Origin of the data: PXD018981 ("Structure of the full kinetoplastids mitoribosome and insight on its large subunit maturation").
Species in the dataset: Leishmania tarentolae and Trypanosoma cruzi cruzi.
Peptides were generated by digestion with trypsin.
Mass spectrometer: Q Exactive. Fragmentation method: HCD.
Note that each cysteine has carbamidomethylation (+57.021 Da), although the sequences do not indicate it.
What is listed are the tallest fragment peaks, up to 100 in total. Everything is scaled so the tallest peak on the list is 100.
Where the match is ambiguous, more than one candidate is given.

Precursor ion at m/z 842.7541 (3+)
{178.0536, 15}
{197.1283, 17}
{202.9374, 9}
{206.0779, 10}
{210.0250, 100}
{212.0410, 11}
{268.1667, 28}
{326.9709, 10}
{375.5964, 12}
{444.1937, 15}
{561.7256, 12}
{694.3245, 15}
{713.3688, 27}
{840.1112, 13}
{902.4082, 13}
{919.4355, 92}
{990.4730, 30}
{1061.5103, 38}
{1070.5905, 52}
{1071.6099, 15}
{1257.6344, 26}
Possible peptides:
  IPSQMPKFDGPAPVAAPQNMNSTK, high
Modified residues: none | Formula: C110H176N30O34S2 | Calculated mass: 2525.2407 Da | Matched intensity: 54% | Backbone bonds with an ion: 6 of 23 | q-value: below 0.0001 | Species: Leishmania tarentolae
Marked peaks:
197.1283,internal PV
268.1667,internal APV
444.1937,internal PSQM
694.3245,y6
713.3688,y14++
902.4082,y8-NH3
919.4355,y8
990.4730,y9
1061.5103,y10
1257.6344,y12